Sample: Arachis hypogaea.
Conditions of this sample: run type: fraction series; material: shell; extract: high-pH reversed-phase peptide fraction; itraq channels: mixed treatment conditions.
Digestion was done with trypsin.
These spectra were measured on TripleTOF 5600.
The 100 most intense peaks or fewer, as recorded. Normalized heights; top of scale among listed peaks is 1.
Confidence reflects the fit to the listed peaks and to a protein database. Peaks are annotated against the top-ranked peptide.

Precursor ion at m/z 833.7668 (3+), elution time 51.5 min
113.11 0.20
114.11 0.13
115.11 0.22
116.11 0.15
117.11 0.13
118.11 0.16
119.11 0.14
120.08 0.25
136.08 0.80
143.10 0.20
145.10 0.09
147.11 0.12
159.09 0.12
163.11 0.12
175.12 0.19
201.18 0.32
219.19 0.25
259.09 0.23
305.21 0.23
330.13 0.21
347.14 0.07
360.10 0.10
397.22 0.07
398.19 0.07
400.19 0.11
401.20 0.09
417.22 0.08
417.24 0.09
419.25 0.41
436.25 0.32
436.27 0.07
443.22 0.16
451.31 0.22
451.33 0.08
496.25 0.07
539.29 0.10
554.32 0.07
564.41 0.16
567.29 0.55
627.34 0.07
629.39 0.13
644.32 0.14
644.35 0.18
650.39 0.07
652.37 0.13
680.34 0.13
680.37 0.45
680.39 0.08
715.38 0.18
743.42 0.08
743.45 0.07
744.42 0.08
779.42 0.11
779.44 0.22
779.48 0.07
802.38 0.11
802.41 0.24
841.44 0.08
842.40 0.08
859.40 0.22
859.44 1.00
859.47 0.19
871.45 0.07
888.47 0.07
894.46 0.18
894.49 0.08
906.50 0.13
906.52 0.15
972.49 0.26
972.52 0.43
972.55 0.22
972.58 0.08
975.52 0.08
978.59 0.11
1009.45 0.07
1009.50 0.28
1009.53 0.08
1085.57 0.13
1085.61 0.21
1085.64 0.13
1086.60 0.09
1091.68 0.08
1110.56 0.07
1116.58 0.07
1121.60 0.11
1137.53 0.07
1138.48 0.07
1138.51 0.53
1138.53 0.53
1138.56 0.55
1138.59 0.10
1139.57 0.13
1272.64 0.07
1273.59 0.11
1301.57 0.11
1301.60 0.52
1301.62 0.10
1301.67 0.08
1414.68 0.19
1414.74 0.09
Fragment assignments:
175.12,y1
417.22,y3
644.35,y5
715.38,y6
802.41,y7
859.44,y8
972.52,y9
1085.61,y10
436.25,b1
567.29,b2
680.37,b3
779.44,b4
894.46,b5
1009.50,b6
1138.53,b7
1301.60,b8
1414.68,b9
400.19,y3-NH3
841.44,y8-H2O
842.40,y8-NH3
539.29,a2
652.37,a3
360.10,internal DDE
136.08,imm(Y)
305.21,tag ion
113.11,reporter ion
114.11,reporter ion
115.11,reporter ion
116.11,reporter ion
117.11,reporter ion
118.11,reporter ion
119.11,reporter ion
Assignment: [+304.2054]-MMIVDDEYIIIGSANINQR (0.99)
Modified residues: an iTRAQ 8-plex tag on the N-terminus; Elemental formula: C101[13C]7H179N28[15N]O34S2; Monoisotopic mass: 2498.2816 Da; Mass error: -1.2 ppm; Bonds covered: 16 of 18; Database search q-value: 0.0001; Precursor neutral mass: 2498.279 Da; Order not fixed by the main ion series: N15-I16, N17-Q18